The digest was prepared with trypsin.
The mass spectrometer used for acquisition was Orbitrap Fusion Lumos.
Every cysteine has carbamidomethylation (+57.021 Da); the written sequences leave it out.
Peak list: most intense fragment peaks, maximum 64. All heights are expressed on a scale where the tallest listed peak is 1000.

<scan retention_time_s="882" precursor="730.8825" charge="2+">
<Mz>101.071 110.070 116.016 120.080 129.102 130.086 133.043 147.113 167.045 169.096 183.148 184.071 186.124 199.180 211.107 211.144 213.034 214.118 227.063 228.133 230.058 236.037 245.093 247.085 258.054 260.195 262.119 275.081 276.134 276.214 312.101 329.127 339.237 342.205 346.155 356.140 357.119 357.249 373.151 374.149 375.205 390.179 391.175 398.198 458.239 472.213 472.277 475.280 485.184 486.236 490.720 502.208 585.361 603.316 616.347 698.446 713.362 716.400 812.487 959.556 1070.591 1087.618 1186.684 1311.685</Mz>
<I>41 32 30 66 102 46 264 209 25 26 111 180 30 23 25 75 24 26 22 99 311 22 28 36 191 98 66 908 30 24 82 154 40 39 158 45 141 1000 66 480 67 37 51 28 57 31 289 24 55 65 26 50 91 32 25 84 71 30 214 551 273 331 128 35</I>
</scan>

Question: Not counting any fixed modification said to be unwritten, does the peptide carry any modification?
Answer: Negative.

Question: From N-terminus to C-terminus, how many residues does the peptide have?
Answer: 12 residues long.

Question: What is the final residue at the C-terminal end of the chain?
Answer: Lysine (K)

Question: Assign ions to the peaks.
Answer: 147.11 [y1 +K], 260.20 [y2 +L], 357.25 [y3 +P], 472.28 [y4 +D], 585.36 [y5 +L], 698.45 [y6 +L], 812.49 [y7 +N], 959.56 [y8 +F], 1087.62 [y9 +Q], 1186.68 [y10 +V], 275.08 [b2 +CN], 374.15 [b3 +V], 502.21 [b4 +Q], 129.10 [y1-H2O], 130.09 [y1-NH3], 339.24 [y3-H2O], 1070.59 [y9-NH3], 258.05 [b2-NH3], 356.14 [b3-H2O], 357.12 [b3-NH3], 485.18 [b4-NH3], 133.04 [a1], 247.09 [a2], 346.16 [a3], 183.15 [internal-PL-CO], 186.12 [internal-NV-CO], 211.14 [internal-PL], 214.12 [internal-NV], 228.13 [internal-VQ], 262.12 [internal-FN], 276.13 [internal-QF], 342.21 [internal-LLD], 375.21 [internal-VQF], 390.18 [internal-QFN], 101.07 [imm(Q)], 120.08 [imm(F)]

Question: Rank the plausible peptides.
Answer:
- CNVQFNLLDPLK - 0.99

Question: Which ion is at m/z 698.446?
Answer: mz=698.446; ion=y6; description=the last 6 residues (LLDPLK), charge 1+

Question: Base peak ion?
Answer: That's y3 at m/z 357.249, in other words the last 3 residues (PLK), charge 1+.

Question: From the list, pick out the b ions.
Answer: b2, b3 and b4.

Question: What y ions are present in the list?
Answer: y1, y2, y3, y4, y5, y6, y7, y8, y9 and y10.